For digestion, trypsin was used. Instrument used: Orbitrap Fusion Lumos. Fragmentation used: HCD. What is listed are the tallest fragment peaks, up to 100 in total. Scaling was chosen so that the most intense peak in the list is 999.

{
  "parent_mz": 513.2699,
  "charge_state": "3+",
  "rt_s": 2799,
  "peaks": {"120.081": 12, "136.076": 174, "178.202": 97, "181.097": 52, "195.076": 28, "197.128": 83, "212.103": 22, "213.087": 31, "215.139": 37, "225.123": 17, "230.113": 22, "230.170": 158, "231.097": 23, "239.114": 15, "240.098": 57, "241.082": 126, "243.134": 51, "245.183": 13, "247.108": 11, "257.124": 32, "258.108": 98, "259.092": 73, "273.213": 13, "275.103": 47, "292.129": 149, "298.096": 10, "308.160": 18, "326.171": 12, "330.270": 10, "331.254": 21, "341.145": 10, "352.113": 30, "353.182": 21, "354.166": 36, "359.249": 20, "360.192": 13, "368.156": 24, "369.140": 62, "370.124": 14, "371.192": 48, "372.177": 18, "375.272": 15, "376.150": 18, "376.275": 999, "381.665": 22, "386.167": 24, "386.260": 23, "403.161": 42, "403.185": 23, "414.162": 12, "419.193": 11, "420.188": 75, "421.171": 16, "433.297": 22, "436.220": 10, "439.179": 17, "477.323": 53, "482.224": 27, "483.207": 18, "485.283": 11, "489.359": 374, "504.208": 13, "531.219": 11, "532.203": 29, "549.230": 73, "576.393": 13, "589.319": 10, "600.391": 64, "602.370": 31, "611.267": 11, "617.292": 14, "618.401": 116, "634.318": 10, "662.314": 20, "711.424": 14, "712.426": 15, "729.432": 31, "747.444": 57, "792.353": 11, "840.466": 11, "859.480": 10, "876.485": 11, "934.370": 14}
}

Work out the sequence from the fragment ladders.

For precursor m/z 513.2699 and charge 3+: neutral mass 1536.788 Da.

y ions in order from the C-terminus, measured from water plus a proton (19.018):
y1 376.275: +357.257 = K(+229.16)
y2 489.359: +113.084 = L/I
y3 618.401: +129.042 = E
y4 747.444: +129.043 = E
y5 876.485: +129.041 = E
MH+ exceeds the last y ion by 661.31, corresponding to an unread stretch

Starting from a proton (1.007), the b series reads from the N-terminus:
b2 292.129: +291.122 = a gap that fits Q + Y (order open)
b3 420.188: +128.059 = Q
b4 549.230: +129.042 = E
b5 662.314: +113.084 = L/I

Sequence with mass gaps: [291.122]QELEEELK[TMT6plex]. Any L could be I.

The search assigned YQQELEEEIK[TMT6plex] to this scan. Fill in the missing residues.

YQ accounts for the 291.122 gap (calc. 291.122).
Its calculated mass is 1536.787 Da, and the precursor gives 1536.788.

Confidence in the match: firm
Labelled peaks: y1 at 376.275; y2 at 489.359; y2 2+ at 245.183; y3 at 618.401; y4 at 747.444; y5 at 876.485; b2 at 292.129; b3 at 420.188; b4 at 549.230; b5 at 662.314; y1-NH3 at 359.249; y3-H2O at 600.391; y4-H2O at 729.432; b2-NH3 at 275.103; b3-NH3 at 403.161; b4-H2O at 531.219; b4-NH3 at 532.203; a5 at 634.318; int EL-CO at 215.139; int EL-H2O at 225.123; int QE-CO at 230.113; int EE-CO at 231.097; int QE-H2O at 240.098; int EE-H2O at 241.082; int EL at 243.134; int QQ at 257.124; int QE at 258.108; int EE at 259.092; int QEL-H2O at 353.182; int ELE-H2O at 354.166; int QQE-H2O at 368.156; int QEL at 371.192; int ELE at 372.177; int QQE at 386.167; imm Y at 136.076; cleaved tag at 230.170